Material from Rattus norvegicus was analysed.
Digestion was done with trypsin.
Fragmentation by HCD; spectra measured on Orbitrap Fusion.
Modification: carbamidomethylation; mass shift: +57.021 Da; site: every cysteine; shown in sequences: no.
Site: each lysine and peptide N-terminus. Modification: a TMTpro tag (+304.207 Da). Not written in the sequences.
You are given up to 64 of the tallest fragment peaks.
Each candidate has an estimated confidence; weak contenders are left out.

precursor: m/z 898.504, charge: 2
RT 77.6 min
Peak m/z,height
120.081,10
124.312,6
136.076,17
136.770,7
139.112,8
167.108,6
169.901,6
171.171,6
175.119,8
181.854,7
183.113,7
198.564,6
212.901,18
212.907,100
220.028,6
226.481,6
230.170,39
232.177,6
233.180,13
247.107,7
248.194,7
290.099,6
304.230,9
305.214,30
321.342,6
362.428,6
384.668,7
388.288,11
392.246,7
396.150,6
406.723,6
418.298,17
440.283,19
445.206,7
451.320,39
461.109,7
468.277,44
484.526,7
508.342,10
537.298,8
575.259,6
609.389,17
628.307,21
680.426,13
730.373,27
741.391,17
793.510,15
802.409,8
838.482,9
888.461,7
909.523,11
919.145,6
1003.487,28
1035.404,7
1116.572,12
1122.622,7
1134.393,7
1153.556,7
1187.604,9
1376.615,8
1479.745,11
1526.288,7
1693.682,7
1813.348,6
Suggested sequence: YCIFDLATGK
Reliability: fairly high
Other possibilities: -
Formula: C70[13C]14H132N14[15N]4O22S
Calculated monoisotopic mass: 1794.9835 Da
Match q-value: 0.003
Neutral mass: 1794.993 Da
Residues the ladder does not order: none
Explained peaks:
- 120.08: immonium F
- 136.08: immonium Y
- 305.21: intact tag
- 440.28: a1+
- 451.32: y1+
- 468.28: b1+
- 508.34: y2+
- 609.39: y3+
- 628.31: b2+
- 680.43: y4+
- 741.39: b3+
- 793.51: y5+
- 888.46: b4+
- 1003.49: b5+
- 1116.57: b6+
- 1187.60: b7+